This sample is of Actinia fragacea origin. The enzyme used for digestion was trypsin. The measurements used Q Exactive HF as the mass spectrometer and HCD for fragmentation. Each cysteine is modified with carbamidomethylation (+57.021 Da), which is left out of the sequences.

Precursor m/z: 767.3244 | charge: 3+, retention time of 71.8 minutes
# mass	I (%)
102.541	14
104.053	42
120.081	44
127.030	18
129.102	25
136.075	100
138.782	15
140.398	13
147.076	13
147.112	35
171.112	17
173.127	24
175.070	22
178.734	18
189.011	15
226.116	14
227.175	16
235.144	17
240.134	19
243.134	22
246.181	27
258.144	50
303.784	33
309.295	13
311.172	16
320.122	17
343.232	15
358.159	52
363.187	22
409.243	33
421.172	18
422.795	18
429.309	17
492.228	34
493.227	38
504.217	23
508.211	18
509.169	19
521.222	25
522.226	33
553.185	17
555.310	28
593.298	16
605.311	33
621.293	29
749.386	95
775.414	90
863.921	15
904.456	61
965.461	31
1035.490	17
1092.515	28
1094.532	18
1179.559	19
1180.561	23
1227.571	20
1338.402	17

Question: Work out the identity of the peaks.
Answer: 104.053 immonium M | 120.081 immonium F | 129.102 y1-H2O | 136.075 immonium Y | 147.076 a2 | 147.112 y1 | 171.112 int(GL) | 175.070 b2 | 227.175 int(LL) | 243.134 int(LE) | 258.144 y2-H2O | 320.122 b3-H2O | 363.187 y3 | 421.172 b4-H2O | 492.228 y4 | 509.169 int(DFMD) | 605.311 y5 | 775.414 y7 | 904.456 y8 | 1035.490 y9 | 1092.515 y10 | 1179.559 y11 | 1180.561 y11 isotope

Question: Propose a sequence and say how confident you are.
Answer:
#1 SSYTDFMDSSSGMEGLLESEK | 99%